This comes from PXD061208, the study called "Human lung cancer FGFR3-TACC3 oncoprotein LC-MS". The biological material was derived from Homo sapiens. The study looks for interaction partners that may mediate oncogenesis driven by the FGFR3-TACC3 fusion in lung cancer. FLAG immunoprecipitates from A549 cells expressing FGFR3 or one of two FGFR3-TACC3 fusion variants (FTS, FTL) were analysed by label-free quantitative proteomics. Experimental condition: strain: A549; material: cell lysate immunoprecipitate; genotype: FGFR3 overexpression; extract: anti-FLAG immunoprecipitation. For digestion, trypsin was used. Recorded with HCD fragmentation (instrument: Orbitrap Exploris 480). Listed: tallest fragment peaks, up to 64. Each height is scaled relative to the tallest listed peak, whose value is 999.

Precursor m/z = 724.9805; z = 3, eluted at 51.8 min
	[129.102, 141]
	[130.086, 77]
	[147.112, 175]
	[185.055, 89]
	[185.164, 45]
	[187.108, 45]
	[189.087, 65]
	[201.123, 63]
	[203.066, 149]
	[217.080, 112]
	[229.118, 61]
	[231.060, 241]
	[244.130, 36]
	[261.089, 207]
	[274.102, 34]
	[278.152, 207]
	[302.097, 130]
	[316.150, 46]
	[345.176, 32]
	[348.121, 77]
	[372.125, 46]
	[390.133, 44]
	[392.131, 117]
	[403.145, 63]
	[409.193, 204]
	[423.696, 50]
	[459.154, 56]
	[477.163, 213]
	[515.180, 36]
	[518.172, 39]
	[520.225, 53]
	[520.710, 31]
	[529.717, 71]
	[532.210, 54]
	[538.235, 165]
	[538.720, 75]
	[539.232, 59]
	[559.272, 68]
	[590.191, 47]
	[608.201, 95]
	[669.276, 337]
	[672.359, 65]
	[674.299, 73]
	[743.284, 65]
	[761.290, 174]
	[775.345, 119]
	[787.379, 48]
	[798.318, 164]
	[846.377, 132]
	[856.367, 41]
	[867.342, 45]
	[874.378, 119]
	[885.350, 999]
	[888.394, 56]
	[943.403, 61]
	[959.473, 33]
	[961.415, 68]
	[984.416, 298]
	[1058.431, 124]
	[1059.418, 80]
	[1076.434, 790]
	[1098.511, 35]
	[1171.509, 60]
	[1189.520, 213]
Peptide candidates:
- DDATDKDLSDLVSEMEMMK [confident, 99%]
Mods: none | Elemental formula: C87H145N21O37S3 | Calculated mass: 2171.9272 Da | Share of listed intensity explained: 86% | Organism: Homo sapiens | Precursor neutral mass: 2171.920 Da
Peak identities: 129.102 (y1-H2O), 130.086 (y1-NH3), 147.112 (y1), 187.108 (int. VS), 189.087 (int. TD-CO), 201.123 (int. LS), 203.066 (a2), 217.080 (int. TD), 229.118 (int. DL), 231.060 (b2), 244.130 (int. DK), 261.089 (int. EM), 274.102 (a3), 278.152 (y2), 302.097 (b3), 316.150 (int. DLS), 345.176 (int. TDK), 348.121 (int. SEM), 372.125 (int. EME-H2O), 390.133 (int. EME), 392.131 (int. MEM), 403.145 (b4), 409.193 (y3), 477.163 (int. SEME), 518.172 (b5), 520.225 (y4-H2O), 529.717 (b10-H2O(2+)), 538.235 (y4), 538.720 (b10(2+)), 669.276 (y5), 743.284 (b7-H2O), 761.290 (b7), 798.318 (y6), 846.377 (a8), 856.367 (b8-H2O), 867.342 (y7-H2O), 874.378 (b8), 885.350 (y7), 943.403 (b9-H2O), 961.415 (b9), 984.416 (y8), 1058.431 (b10-H2O), 1059.418 (b10-NH3), 1076.434 (b10), 1171.509 (b11-H2O), 1189.520 (b11)